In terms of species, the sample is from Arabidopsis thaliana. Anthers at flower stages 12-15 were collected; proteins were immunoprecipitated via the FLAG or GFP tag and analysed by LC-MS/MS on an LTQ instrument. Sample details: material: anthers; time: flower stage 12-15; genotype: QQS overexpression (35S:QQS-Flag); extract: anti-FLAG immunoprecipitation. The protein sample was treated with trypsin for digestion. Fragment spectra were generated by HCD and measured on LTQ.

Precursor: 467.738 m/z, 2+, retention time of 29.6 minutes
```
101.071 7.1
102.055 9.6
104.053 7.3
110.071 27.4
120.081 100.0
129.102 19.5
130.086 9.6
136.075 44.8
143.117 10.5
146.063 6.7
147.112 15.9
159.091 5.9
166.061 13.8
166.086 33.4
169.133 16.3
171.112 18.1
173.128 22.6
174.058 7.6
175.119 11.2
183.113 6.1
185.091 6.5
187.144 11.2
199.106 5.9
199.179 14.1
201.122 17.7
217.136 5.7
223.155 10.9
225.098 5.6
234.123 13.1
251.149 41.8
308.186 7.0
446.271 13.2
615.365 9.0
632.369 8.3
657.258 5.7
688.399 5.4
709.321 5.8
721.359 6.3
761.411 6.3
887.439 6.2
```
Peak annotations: imm E at 102.06, imm M at 104.05, a1 at 146.06, b1 at 174.06, y1 at 175.12, y4 at 446.27, y6 at 632.37, y7 at 761.41
Best candidate: [+42.0106]-MESVALSR
Confidence: 0.90
Other contenders: none
Mods: acetylation on the N-terminus
Monoisotopic mass: 933.4590 Da
Intensity explained: 12%
Measured neutral mass: 933.461 Da